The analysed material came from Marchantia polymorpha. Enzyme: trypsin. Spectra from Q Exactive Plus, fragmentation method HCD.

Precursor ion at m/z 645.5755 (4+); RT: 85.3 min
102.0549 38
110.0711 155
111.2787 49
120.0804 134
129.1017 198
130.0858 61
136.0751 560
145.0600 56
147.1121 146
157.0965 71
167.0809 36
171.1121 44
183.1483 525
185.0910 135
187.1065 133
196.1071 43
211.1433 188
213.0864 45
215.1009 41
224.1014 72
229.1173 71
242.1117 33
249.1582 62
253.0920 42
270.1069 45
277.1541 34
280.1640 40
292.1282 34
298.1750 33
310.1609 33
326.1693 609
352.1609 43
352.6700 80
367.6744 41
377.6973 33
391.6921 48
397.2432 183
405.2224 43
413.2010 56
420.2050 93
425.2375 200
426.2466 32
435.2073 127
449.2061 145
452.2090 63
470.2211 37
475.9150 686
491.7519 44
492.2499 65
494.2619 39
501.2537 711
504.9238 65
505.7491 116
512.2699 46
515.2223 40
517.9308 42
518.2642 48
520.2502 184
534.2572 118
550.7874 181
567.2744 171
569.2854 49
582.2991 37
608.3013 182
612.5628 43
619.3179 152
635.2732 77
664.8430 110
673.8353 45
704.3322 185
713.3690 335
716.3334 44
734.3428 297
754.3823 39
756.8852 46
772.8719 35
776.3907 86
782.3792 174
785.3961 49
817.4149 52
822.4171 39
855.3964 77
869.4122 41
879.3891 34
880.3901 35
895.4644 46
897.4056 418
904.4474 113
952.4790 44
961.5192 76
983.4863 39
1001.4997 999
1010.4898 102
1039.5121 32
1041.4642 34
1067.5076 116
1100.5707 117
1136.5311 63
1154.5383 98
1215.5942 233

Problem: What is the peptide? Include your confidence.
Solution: {"DPGIHDVYLGSPIDVPSLHFSGEK": 0.99}

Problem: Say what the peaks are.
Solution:
147.1121 y1
420.2050 y4
567.2744 y5
704.3322 y6
352.6700 y6²⁺
817.4149 y7
904.4474 y8
1001.4997 y9
501.2537 y9²⁺
1100.5707 y10
550.7874 y10²⁺
1215.5942 y11
608.3013 y11²⁺
664.8430 y12²⁺
713.3690 y13²⁺
475.9150 y13³⁺
756.8852 y14²⁺
504.9238 y14³⁺
785.3961 y15²⁺
213.0864 b2
270.1069 b3
520.2502 b5
635.2732 b6
734.3428 b7
367.6744 b7²⁺
897.4056 b8
449.2061 b8²⁺
1010.4898 b9
505.7491 b9²⁺
1067.5076 b10
534.2572 b10²⁺
1154.5383 b11
129.1017 y1-H2O
130.0858 y1-NH3
983.4863 y9-H2O
492.2499 y9-H2O²⁺
776.3907 y15-H2O²⁺
716.3334 b7-H2O
879.3891 b8-H2O
1136.5311 b11-H2O
673.8353 b13-H2O²⁺
185.0910 a2
242.1117 a3
869.4122 a8
1039.5121 a10
145.0600 int. GS
171.1121 int. GI
183.1483 int. PI-CO
187.1065 int. DV-CO
211.1433 int. PI
215.1009 int. DV
229.1173 int. ID
249.1582 int. YL-CO
253.0920 int. HD
277.1541 int. YL
280.1640 int. SPI-H2O
292.1282 int. FSG
298.1750 int. SPI
326.1693 int. PID
352.1609 int. HDV
397.2432 int. VPSL
405.2224 int. PGIH
413.2010 int. SPID
425.2375 int. PIDV
515.2223 int. HDVY
582.2991 int. PSLHF
619.3179 int. PGIHDV
102.0549 immonium E
110.0711 immonium H
120.0804 immonium F
136.0751 immonium Y
880.3901 b8-H2O iso1